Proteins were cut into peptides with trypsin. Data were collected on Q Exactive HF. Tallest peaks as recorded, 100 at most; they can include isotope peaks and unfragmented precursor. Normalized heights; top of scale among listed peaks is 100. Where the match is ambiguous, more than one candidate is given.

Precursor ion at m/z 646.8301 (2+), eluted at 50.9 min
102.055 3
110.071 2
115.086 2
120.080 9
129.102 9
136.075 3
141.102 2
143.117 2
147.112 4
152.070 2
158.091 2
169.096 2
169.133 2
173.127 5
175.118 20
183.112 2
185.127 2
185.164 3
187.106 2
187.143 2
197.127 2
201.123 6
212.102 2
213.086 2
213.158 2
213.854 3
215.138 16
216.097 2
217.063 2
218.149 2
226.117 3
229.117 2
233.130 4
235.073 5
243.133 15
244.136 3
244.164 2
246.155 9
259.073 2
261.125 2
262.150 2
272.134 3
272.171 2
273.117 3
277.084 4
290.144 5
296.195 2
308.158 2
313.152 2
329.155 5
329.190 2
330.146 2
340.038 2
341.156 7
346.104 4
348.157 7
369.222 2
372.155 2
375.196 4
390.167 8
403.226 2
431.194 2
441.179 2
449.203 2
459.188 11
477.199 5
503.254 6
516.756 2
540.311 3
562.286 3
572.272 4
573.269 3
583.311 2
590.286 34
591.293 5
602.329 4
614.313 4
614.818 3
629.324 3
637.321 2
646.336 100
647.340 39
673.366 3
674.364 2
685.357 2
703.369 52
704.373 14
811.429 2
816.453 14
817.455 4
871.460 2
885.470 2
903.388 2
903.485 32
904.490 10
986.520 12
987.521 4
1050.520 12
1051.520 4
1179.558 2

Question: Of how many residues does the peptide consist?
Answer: 11 amino acid residues.

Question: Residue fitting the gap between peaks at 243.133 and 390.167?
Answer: Peak-to-peak difference 147.034; matches methionine (M) with oxidation, residue mass 147.035.

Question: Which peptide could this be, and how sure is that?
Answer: LEM[+15.9949]SILSQEAR
How sure: 99%

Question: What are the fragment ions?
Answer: 175.118: y1 +R, 246.155: y2 +A, 375.196: y3 +E, 503.254: y4 +Q, 816.453: y7 +ILS, 903.485: y8 +S, 1050.520: y9 +M[+15.9949], 1179.558: y10 +E, 243.133: b2 +LE, 390.167: b3 +M[+15.9949], 477.199: b4 +S, 590.286: b5 +I, 703.369: b6 +L, 158.091: y1-NH3, 885.470: y8-H2O, 986.520: y9-CH4SO, 516.756: y9-H2O++, 372.155: b3-H2O, 459.188: b4-H2O, 572.272: b5-H2O, 685.357: b6-H2O, 215.138: a2, 449.203: a4, 562.286: a5, 173.127: int. SI-CO, 183.112: int. SI-H2O, 201.123: int. SI, 216.097: int. SQ, 217.063: int. M[+15.9949]S-H2O, 235.073: int. M[+15.9949]S, 259.073: int. EM[+15.9949]-H2O, 277.084: int. EM[+15.9949], 330.146: int. M[+15.9949]SI-H2O, 348.157: int. M[+15.9949]SI, 102.055: imm. E, 244.136: b2 isotope, 591.293: b5 isotope, 704.373: b6 isotope, 817.455: y7 isotope, 904.490: y8 isotope, 987.521: y9-CH4SO isotope, 1051.520: y9 isotope

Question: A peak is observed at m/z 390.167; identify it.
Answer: The ion observed at m/z 390.167 is b3. It represents the first 3 residues (LEM), charge 1+.